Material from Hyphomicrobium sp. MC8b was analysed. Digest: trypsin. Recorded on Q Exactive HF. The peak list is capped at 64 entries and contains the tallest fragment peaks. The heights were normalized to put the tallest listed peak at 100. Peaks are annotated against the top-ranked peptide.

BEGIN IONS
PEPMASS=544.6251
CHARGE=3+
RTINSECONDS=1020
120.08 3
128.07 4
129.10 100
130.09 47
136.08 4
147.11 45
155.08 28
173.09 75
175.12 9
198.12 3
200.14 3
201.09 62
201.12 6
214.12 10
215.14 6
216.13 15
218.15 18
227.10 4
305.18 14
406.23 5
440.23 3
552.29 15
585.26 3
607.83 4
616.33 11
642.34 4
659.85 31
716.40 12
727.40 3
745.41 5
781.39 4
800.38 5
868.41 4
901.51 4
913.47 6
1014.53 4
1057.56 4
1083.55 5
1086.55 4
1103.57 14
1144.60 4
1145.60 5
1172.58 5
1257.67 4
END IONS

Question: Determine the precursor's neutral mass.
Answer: That works out to 1630.853 Da: (m/z − 1.00728) × 3.

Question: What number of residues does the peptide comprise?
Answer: A total of 15 residues.

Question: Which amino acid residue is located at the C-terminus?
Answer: Lysine, i.e. K.

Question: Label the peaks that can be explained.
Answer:
147.11	y1
218.15	y2
305.18	y3
406.23	y4
745.41	y7
901.51	y8
1103.57	y10
552.29	y10^2
659.85	y12^2
440.23	y12^3
716.40	y13^2
201.09	b2
616.33	b6
129.10	y1-H2O
130.09	y1-NH3
200.14	y2-H2O
201.12	y2-NH3
727.40	y7-H2O
1086.55	y10-NH3
607.83	y11-NH3^2
173.09	a2
198.12	internal-SK-H2O
215.14	internal-LT
216.13	internal-SK
227.10	internal-PE

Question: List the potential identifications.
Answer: AELSKSDRPELTSAK
Confidence: high, 99%